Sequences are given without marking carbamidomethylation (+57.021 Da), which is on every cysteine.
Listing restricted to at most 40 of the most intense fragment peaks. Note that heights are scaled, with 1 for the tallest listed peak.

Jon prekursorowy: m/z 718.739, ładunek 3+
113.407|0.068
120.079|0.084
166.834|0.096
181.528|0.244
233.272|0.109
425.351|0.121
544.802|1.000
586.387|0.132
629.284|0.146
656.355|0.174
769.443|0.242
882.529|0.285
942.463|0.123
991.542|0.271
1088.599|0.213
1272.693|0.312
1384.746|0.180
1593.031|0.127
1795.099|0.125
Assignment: TTKLDPILPSPPFESASLLK - probable, 90%
Mods: none | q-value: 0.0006 | Neutral mass: 2153.195 Da | Residues whose order the peaks leave open: T1-P6, P9-S10, P12-K20
Fragment assignments: 120.08 [imm(F)]; 544.80 [y(10)^2+]; 656.36 [b(6)]; 769.44 [b(7)]; 882.53 [b(8)]; 991.54 [y(9)]; 1088.60 [y(10)]; 1272.69 [y(12)]

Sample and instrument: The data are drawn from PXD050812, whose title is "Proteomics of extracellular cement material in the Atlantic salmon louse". The origin of the sample is Lepeophtheirus salmonis. The sample: material: cement (egg string material); time: adult female; extract: SDS-PAGE gel band at 100 kDa. Enzymatic digestion was performed using trypsin. Mass spectrometer Orbitrap Eclipse, fragmentation HCD.